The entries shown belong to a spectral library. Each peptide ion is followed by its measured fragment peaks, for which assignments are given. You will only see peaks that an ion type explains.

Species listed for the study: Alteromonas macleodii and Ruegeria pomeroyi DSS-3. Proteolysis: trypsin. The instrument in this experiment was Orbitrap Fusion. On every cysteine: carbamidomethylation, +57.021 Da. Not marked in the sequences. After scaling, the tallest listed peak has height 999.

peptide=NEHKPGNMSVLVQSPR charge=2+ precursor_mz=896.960
m/z:175.119 rel_int:26 assignment:y1
m/z:249.098 rel_int:24 assignment:internal EH-H2O
m/z:255.145 rel_int:15 assignment:y2-NH3
m/z:266.161 rel_int:309 assignment:internal HK
m/z:267.109 rel_int:14 assignment:internal EH
m/z:272.171 rel_int:27 assignment:y2
m/z:363.139 rel_int:222 assignment:b3-H2O
m/z:381.151 rel_int:262 assignment:b3
m/z:487.264 rel_int:27 assignment:y4
m/z:492.220 rel_int:45 assignment:b4-NH3
m/z:509.246 rel_int:198 assignment:b4
m/z:706.886 rel_int:77 assignment:y13 2+
m/z:775.417 rel_int:73 assignment:y14 2+
m/z:885.514 rel_int:23 assignment:y8
m/z:888.444 rel_int:28 assignment:precursor-NH3 2+
m/z:888.942 rel_int:58 assignment:precursor-NH3 2+ M+1
m/z:1187.620 rel_int:50 assignment:y11
m/z:1267.649 rel_int:27 assignment:y12-NH3
m/z:1284.670 rel_int:999 assignment:y12
m/z:1412.755 rel_int:55 assignment:y13
Probability correct: 99%